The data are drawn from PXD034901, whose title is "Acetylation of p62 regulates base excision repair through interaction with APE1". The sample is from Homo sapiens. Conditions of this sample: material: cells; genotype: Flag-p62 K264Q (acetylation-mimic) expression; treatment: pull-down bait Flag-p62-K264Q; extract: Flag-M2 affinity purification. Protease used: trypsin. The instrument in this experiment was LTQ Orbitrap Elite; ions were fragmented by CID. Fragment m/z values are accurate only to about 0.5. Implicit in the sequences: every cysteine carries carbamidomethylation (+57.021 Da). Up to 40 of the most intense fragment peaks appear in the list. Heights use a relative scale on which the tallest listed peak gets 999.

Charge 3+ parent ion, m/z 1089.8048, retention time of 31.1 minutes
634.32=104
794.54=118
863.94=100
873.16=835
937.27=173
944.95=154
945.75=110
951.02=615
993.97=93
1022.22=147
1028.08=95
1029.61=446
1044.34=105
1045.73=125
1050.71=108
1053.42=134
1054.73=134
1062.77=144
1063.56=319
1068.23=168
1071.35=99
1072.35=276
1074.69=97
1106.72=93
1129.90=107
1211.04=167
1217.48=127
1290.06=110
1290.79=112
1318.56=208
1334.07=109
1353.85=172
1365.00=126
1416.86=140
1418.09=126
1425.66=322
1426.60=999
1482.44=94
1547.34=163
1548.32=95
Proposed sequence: (+27.99)-SSSQPSSCCSDPSKPGGNVEGATQSLAEQMR, unlikely
Measured neutral mass: 3266.393 Da
Interpreted peaks:
  873.16 y17^2
  951.02 y27^3
  1425.66 y27^2
  1063.56 y9
  937.27 y18^2
  1547.34 b30^2
  1217.48 b24^2
  1290.06 y24^2
  1334.07 y25^2
  1129.90 y22^2
  634.32 y5
  863.94 y17-H2O^2